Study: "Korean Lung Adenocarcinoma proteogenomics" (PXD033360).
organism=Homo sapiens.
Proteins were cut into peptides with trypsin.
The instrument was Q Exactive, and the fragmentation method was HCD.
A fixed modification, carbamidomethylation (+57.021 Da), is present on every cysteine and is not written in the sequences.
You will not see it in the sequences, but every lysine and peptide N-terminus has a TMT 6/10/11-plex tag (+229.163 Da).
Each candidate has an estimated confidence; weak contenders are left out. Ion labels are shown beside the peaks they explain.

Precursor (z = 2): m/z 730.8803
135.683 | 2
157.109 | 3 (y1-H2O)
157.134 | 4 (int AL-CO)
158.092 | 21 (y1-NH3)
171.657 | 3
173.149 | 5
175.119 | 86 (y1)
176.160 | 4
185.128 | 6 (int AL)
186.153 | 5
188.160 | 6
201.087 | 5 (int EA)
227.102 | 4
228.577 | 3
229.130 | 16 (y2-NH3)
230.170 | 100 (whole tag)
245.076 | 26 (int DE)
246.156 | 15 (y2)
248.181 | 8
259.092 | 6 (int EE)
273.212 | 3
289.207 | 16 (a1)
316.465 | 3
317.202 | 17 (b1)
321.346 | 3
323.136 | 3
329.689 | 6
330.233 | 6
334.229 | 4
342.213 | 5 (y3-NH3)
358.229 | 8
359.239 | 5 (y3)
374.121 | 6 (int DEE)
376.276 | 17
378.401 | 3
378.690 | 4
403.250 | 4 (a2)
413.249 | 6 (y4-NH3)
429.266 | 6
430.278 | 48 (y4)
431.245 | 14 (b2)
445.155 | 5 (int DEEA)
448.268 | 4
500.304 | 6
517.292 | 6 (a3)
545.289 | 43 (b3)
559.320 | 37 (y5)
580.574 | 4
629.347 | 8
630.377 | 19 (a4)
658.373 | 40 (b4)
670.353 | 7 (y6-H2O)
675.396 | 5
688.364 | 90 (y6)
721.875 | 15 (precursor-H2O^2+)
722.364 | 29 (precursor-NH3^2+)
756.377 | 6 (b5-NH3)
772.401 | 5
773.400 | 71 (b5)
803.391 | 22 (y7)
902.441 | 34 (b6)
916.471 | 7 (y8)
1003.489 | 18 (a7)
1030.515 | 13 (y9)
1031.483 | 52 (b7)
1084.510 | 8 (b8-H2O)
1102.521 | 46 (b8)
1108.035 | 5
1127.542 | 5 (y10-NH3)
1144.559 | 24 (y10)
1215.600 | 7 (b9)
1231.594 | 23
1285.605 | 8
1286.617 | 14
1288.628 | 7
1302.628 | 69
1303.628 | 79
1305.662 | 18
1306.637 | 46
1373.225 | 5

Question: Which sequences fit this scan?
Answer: SNNIDEEALAR
Assignment confidence: 99%

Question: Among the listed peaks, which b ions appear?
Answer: b1, b2, b3, b4, b5, b6, b7, b8 and b9.

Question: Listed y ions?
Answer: y1, y2, y3, y4, y5, y6, y7, y8, y9 and y10.

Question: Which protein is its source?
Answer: Nicotinate phosphoribosyltransferase (NAPRT, Q6XQN6), residues 355 to 365.

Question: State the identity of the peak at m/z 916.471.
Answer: Peak at m/z 916.471, assigned y8: the last 8 residues (IDEEALAR), charge 1+.